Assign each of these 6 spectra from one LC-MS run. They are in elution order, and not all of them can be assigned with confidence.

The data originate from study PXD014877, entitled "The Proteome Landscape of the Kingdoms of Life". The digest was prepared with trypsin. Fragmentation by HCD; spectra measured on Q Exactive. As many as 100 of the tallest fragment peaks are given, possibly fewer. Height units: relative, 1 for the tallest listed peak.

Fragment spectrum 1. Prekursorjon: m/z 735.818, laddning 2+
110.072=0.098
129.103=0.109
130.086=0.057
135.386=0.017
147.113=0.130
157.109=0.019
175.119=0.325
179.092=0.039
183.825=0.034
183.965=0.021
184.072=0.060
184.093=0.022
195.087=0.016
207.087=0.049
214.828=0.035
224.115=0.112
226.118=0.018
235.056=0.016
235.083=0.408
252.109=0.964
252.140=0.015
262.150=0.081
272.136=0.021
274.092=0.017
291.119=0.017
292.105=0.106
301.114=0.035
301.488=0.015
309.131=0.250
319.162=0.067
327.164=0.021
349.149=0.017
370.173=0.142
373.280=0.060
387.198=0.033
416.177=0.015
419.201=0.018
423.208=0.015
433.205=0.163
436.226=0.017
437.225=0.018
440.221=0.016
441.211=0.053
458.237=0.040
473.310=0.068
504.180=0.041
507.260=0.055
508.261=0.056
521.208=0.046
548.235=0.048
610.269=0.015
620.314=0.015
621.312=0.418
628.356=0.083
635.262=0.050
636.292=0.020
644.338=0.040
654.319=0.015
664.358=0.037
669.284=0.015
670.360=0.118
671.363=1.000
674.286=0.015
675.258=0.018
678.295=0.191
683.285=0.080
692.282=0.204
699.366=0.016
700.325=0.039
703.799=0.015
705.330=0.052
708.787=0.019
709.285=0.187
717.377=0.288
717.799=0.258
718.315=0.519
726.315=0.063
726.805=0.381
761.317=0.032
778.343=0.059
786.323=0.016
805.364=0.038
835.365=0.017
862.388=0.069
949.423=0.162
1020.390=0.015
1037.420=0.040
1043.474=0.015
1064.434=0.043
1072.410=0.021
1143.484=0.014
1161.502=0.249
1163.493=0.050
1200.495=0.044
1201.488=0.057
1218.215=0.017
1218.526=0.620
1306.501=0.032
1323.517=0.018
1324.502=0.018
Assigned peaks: 147.113 is y1; 319.162 is y3; 433.205 is y4; 548.235 is y5; 635.262 is y6; 692.282 is y7; 805.364 is y8; 862.388 is y9; 949.423 is y10; 1064.434 is y11; 1161.502 is y12; 1218.526 is y13; 678.295 is y14^2; 252.109 is b2; 309.131 is b3; 521.208 is b5; 778.343 is b8; 835.365 is b9; 1037.420 is b11; 1323.517 is b14; 129.103 is y1-H2O; 130.086 is y1-NH3; 416.177 is y4-NH3; 675.258 is y7-NH3; 1143.484 is y12-H2O; 1200.495 is y13-H2O; 1201.488 is y13-NH3; 669.284 is y14-H2O^2; 235.083 is b2-NH3; 291.119 is b3-H2O; 292.105 is b3-NH3; 504.180 is b5-NH3; 761.317 is b8-NH3; 1020.390 is b11-NH3; 1306.501 is b14-NH3; 224.115 is a2; 726.315 is precursor-H2O^2; 726.805 is precursor-NH3^2; 195.087 is internal-HG; 110.072 is imm H
First choice: NHGPDSGIGSDNGDK isolated at M+1
Match confidence: 0.99
Runners-up: -

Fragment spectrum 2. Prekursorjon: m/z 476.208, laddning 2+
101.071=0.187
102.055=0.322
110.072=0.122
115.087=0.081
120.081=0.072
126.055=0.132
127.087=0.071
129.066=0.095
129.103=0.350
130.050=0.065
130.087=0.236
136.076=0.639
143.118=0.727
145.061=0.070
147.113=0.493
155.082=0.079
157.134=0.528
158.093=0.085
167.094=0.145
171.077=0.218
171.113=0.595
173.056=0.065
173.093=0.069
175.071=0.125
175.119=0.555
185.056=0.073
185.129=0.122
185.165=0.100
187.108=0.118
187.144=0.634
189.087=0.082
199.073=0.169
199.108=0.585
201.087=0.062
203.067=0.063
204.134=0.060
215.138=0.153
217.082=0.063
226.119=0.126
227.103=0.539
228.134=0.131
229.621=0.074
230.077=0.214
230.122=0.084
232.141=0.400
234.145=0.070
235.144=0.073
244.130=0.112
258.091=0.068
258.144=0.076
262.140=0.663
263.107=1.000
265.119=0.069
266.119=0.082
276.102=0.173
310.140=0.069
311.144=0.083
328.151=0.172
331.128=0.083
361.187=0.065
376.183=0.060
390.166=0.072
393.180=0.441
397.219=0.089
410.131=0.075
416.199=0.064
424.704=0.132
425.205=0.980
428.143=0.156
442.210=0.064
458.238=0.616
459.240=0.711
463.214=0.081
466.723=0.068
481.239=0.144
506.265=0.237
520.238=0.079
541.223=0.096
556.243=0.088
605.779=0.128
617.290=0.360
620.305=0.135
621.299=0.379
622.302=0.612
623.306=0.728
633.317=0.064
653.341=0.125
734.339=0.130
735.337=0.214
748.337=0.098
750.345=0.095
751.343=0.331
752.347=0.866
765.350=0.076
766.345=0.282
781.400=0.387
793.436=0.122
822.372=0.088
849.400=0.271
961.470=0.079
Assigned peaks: 147.113 is y1; 262.140 is y2; 393.180 is y3; 506.265 is y4; 620.305 is y5; 735.337 is y6; 822.372 is y7; 217.082 is b2; 129.103 is y1-H2O; 130.087 is y1-NH3; 244.130 is y2-H2O; 199.073 is b2-H2O; 428.143 is b4-H2O; 541.223 is b5-H2O; 102.055 is a1; 189.087 is a2
First choice: ESN[Deamidated]NIMDK
Match confidence: 0.60
Runners-up: ESNN[Deamidated]IMDK, probability 0.40
The fragments leave the site open.

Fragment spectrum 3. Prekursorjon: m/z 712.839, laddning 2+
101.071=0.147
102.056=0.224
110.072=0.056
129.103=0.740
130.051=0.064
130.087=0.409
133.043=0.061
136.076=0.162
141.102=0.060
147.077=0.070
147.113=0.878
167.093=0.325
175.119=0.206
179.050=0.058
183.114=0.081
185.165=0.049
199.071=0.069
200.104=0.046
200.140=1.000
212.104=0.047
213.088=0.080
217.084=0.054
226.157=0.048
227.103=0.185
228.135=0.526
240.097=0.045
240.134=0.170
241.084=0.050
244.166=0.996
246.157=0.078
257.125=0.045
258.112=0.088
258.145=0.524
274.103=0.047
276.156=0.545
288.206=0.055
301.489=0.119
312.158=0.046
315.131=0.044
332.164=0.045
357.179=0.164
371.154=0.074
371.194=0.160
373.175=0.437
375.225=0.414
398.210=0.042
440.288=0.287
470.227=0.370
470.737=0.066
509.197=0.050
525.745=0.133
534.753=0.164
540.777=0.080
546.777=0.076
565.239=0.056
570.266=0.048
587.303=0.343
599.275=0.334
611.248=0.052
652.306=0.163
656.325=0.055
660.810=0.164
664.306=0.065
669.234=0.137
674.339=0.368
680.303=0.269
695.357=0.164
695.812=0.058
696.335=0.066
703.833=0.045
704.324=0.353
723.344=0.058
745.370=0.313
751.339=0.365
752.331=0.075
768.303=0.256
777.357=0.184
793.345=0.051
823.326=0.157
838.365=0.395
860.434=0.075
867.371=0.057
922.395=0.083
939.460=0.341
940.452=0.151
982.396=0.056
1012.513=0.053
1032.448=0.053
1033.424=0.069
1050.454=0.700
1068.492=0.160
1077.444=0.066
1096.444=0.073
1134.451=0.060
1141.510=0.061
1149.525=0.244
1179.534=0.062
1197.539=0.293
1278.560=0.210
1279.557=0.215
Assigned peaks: 147.113 is y1; 276.156 is y2; 375.225 is y3; 587.303 is y5; 674.339 is y6; 745.370 is y7; 939.460 is y8; 470.227 is y8^2; 1068.492 is y9; 534.753 is y9^2; 1197.539 is y10; 599.275 is y10^2; 228.135 is b2; 357.179 is b3; 680.303 is b5; 751.339 is b6; 838.365 is b7; 1050.454 is b9; 1149.525 is b10; 1278.560 is b11; 129.103 is y1-H2O; 130.087 is y1-NH3; 258.145 is y2-H2O; 656.325 is y6-H2O; 525.745 is y9-H2O^2; 1179.534 is y10-H2O; 1032.448 is b9-H2O; 1033.424 is b9-NH3; 200.140 is a2; 652.306 is a5; 723.344 is a6; 703.833 is precursor-H2O^2; 704.324 is precursor-NH3^2; 213.088 is internal-PD; 312.158 is internal-PDV; 102.056 is imm E; 110.072 is imm H; 1279.557 is b11 isotope
First choice: NIEEH[Carbamidomethyl]ASPDVEK
Match confidence: 0.75
Runners-up: -

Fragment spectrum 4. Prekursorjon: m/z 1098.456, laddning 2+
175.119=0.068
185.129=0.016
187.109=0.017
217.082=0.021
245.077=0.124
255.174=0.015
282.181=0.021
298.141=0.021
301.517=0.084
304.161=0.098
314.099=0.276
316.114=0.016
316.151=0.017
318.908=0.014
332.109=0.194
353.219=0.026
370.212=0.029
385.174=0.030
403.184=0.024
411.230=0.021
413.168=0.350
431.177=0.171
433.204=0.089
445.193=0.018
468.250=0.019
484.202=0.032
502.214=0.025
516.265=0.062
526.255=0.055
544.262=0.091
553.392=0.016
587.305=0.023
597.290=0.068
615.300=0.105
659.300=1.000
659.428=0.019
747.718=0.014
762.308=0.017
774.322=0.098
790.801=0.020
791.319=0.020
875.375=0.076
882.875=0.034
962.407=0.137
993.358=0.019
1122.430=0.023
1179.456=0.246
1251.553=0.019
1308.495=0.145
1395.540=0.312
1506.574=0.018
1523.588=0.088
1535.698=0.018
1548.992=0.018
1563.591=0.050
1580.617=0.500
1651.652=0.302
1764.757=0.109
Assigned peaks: 175.119 is y1; 304.161 is y2; 433.204 is y3; 659.300 is y5; 774.322 is y6; 875.375 is y7; 962.407 is y8; 1122.430 is y9; 1179.456 is y10; 1308.495 is y11; 1395.540 is y12; 1523.588 is y13; 762.308 is y13^2; 1580.617 is y14; 790.801 is y14^2; 1651.652 is y15; 1764.757 is y16; 882.875 is y16^2; 245.077 is b2; 332.109 is b3; 431.177 is b4; 544.262 is b5; 615.300 is b6; 1506.574 is y13-NH3; 1563.591 is y14-NH3; 314.099 is b3-H2O; 413.168 is b4-H2O; 526.255 is b5-H2O; 597.290 is b6-H2O; 217.082 is a2; 403.184 is a4; 516.265 is a5; 587.305 is a6; 185.129 is internal-LA; 187.109 is internal-SV; 298.141 is internal-ESV-H2O; 316.151 is internal-ESV; 370.212 is internal-LAGQ
First choice: DESVLAGQSEGC[Carbamidomethyl]STDPEEER isolated at M+1
Match confidence: 0.99
Runners-up: -

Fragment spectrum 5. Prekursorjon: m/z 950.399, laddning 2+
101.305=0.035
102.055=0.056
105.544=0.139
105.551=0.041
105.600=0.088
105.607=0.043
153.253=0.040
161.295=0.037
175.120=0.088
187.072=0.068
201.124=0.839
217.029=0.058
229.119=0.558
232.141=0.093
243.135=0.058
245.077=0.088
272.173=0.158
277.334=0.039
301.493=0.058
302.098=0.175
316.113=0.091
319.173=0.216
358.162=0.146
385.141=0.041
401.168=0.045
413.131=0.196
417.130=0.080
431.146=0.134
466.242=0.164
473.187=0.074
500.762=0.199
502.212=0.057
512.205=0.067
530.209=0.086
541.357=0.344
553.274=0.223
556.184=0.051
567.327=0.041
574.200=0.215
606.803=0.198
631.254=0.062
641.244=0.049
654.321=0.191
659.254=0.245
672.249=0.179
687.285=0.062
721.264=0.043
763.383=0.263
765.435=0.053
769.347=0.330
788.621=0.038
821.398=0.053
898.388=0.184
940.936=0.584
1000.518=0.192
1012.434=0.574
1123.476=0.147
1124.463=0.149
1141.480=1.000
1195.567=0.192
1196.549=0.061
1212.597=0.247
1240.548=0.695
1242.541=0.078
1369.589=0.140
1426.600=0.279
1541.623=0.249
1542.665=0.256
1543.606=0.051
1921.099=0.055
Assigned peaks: 175.120 is y1; 232.141 is y2; 319.173 is y3; 466.242 is y4; 553.274 is y5; 654.321 is y6; 769.347 is y7; 898.388 is y8; 1012.434 is y9; 1141.480 is y10; 1240.548 is y11; 1369.589 is y12; 1426.600 is y13; 1541.623 is y14; 229.119 is b2; 358.162 is b3; 473.187 is b4; 530.209 is b5; 659.254 is b6; 1123.476 is y10-H2O; 512.205 is b5-H2O; 641.244 is b6-H2O; 201.124 is a2; 502.212 is a5; 631.254 is a6; 187.072 is internal-GE; 243.135 is internal-LE; 245.077 is internal-EN[Deamidated]; 302.098 is internal-EN[Deamidated]G; 401.168 is internal-N[Deamidated]GEV; 102.055 is imm E
First choice: DLEN[Deamidated]GEVENEDTSFSGR isolated at M+1
Match confidence: 0.90
Runners-up: -

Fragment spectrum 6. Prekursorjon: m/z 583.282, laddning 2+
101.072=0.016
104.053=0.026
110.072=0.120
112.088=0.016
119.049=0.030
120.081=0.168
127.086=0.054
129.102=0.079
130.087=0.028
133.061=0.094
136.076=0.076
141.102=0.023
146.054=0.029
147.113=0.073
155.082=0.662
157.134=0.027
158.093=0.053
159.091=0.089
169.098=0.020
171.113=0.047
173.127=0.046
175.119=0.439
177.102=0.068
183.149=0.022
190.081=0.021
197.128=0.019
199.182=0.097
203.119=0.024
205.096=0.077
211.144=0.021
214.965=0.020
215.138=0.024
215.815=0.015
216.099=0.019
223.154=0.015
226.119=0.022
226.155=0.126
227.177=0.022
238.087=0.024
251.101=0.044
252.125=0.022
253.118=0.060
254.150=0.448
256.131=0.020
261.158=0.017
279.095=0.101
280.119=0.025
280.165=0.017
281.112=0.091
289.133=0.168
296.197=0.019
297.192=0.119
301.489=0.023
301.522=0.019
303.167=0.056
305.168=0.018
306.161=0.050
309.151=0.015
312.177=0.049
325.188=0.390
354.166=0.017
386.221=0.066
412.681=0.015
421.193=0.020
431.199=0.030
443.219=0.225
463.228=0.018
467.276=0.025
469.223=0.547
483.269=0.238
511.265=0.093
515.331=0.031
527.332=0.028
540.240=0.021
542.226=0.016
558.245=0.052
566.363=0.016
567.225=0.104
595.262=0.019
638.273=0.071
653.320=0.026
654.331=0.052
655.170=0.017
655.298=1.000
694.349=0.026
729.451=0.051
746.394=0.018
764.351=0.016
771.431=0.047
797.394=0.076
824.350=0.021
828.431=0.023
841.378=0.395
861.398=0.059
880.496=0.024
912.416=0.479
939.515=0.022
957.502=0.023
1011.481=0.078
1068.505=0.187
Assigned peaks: 175.119 is y1; 312.177 is y2; 443.219 is y3; 558.245 is y4; 655.298 is y5; 841.378 is y6; 421.193 is y6^2; 912.416 is y7; 1011.481 is y8; 1068.505 is y9; 155.082 is b2; 254.150 is b3; 325.188 is b4; 511.265 is b5; 158.093 is y1-NH3; 540.240 is y4-H2O; 638.273 is y5-NH3; 824.350 is y6-NH3; 412.681 is y6-NH3^2; 127.086 is a2; 226.155 is a3; 297.192 is a4; 483.269 is a5; 171.113 is internal-VA; 104.053 is imm M; 110.072 is imm H; 112.088 is imm R-NH3; 159.091 is imm W
First choice: PGVAWPDMHR
Match confidence: 0.99
Runners-up: -